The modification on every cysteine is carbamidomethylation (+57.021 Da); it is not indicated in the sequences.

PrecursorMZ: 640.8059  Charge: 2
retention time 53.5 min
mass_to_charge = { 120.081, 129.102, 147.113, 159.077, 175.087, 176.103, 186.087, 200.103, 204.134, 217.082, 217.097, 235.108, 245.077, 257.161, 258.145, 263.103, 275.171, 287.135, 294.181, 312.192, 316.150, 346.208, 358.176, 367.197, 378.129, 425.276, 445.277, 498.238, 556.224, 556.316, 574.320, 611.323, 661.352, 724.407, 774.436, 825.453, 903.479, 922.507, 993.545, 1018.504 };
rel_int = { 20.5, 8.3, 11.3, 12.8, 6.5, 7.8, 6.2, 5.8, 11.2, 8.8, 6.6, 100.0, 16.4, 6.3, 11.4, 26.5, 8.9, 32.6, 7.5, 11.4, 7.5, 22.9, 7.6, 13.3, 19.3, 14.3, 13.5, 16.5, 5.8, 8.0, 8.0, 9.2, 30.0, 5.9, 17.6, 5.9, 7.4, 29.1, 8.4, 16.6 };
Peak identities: y1 +K (147.113), y2 +Q (275.171), y3 +A (346.208), y4 +V (445.277), y5 +E (574.320), y6 +S (661.352), y7 +L (774.436), y8 +E (903.479), y9 +D (1018.504), b2 +DF (263.103), b3 +D (378.129), y1-H2O (129.102), y2-H2O (257.161), y2-NH3 (258.145), a2 (235.108), internal-AQ (200.103), internal-SE (217.082), internal-DE (245.077), internal-SEV (316.150), imm F (120.081)
Match: DFDELSEVAQK [0.99]
Modifications: none
Mass error: +3.1 ppm
Matched intensity: 62%
Bond coverage: 9 of 10
Observed mass: 1279.597 Da
Stretches of unproven order: D1-F2

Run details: The origin of the sample is Homo sapiens. Sample details: clinical group: histologically normal; time: adult; material: pancreas; extract: basic reversed-phase peptide fractionation; method: basic reversed-phase fractionation, LTQ Orbitrap Elite; fraction: 16. Ions fragmented via HCD.